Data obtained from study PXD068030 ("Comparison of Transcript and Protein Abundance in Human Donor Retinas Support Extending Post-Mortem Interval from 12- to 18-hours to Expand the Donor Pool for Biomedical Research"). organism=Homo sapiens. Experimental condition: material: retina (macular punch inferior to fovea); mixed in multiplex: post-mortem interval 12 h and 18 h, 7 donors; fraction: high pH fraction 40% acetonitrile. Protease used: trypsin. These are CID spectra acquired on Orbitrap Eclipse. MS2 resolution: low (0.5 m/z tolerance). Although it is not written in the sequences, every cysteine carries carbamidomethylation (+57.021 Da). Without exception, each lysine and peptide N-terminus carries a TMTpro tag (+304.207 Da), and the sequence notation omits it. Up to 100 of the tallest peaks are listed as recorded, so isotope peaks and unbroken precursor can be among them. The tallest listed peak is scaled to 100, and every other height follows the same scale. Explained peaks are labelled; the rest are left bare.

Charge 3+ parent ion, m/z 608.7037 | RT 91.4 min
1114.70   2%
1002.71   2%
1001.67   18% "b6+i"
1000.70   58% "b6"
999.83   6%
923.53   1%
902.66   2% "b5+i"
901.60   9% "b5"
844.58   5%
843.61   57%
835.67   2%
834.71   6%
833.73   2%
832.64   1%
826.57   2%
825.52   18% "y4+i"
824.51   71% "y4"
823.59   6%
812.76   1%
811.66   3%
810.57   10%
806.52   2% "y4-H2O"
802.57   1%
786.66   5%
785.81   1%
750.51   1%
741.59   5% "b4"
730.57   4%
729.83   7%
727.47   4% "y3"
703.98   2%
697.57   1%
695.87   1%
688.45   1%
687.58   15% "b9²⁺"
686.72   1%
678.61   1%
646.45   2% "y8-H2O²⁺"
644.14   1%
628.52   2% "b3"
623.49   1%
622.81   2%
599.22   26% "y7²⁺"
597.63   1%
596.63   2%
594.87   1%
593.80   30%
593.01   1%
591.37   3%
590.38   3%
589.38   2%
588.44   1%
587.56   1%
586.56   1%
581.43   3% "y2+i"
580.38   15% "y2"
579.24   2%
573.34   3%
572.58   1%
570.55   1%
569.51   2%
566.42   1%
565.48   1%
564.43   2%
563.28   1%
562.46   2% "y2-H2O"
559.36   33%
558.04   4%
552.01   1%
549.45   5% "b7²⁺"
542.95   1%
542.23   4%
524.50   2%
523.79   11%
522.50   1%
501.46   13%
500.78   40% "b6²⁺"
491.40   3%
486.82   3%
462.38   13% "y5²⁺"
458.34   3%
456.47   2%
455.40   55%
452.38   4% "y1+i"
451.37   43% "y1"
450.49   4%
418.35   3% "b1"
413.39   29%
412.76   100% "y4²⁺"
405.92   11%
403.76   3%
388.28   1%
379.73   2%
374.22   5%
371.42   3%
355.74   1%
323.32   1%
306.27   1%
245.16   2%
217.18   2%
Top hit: IPLLCVPFEK
Est. probability: 0.99
Elemental formula: C74[13C]14H144N14[15N]4O20S
Calculated monoisotopic mass: 1823.0876 Da
Precursor error: +0.9 ppm
Backbone bonds with an ion: 8 of 9
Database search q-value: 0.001
Organism: Homo sapiens
Residues whose order the peaks leave open: P2-L3